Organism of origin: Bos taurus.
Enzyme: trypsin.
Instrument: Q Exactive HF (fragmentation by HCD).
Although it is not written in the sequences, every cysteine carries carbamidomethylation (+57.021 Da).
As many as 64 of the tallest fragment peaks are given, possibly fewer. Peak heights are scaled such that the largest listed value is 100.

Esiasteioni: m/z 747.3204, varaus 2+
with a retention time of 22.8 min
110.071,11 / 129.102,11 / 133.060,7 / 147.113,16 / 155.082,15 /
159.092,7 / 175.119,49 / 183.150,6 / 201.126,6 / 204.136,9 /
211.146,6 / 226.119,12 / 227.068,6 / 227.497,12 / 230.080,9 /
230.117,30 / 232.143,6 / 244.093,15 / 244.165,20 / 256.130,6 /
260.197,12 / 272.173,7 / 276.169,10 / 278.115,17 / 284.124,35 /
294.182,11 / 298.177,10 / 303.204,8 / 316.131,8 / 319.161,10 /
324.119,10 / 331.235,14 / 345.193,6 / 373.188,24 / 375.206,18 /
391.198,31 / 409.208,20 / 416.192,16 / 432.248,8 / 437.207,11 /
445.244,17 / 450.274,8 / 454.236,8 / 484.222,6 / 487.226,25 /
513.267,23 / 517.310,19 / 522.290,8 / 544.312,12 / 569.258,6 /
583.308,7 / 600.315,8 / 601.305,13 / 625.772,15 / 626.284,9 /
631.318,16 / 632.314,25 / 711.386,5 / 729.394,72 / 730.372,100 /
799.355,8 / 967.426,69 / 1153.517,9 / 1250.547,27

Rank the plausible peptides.
DQPGEPATEFSCR
Confidence: 0.99

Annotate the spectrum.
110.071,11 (?) / 129.102,11 (?) / 133.060,7 (?) / 147.113,16 (?) / 155.082,15 (?) /
159.092,7 (?) / 175.119,49 (y1) / 183.150,6 (?) / 201.126,6 (?) / 204.136,9 (?) /
211.146,6 (?) / 226.119,12 (?) / 227.068,6 (b2-NH3) / 227.497,12 (?) / 230.080,9 (?) /
230.117,30 (?) / 232.143,6 (?) / 244.093,15 (b2) / 244.165,20 (?) / 256.130,6 (?) /
260.197,12 (?) / 272.173,7 (?) / 276.169,10 (?) / 278.115,17 (?) / 284.124,35 (int PGE) /
294.182,11 (?) / 298.177,10 (?) / 303.204,8 (?) / 316.131,8 (?) / 319.161,10 (?) /
324.119,10 (b3-NH3) / 331.235,14 (?) / 345.193,6 (?) / 373.188,24 (?) / 375.206,18 (?) /
391.198,31 (?) / 409.208,20 (?) / 416.192,16 (?) / 432.248,8 (?) / 437.207,11 (?) /
445.244,17 (?) / 450.274,8 (?) / 454.236,8 (?) / 484.222,6 (y8(2+)) / 487.226,25 (?) /
513.267,23 (?) / 517.310,19 (?) / 522.290,8 (?) / 544.312,12 (?) / 569.258,6 (y4) /
583.308,7 (?) / 600.315,8 (?) / 601.305,13 (?) / 625.772,15 (y11(2+)) / 626.284,9 (?) /
631.318,16 (?) / 632.314,25 (?) / 711.386,5 (?) / 729.394,72 (?) / 730.372,100 (?) /
799.355,8 (y6) / 967.426,69 (y8) / 1153.517,9 (y10) / 1250.547,27 (y11)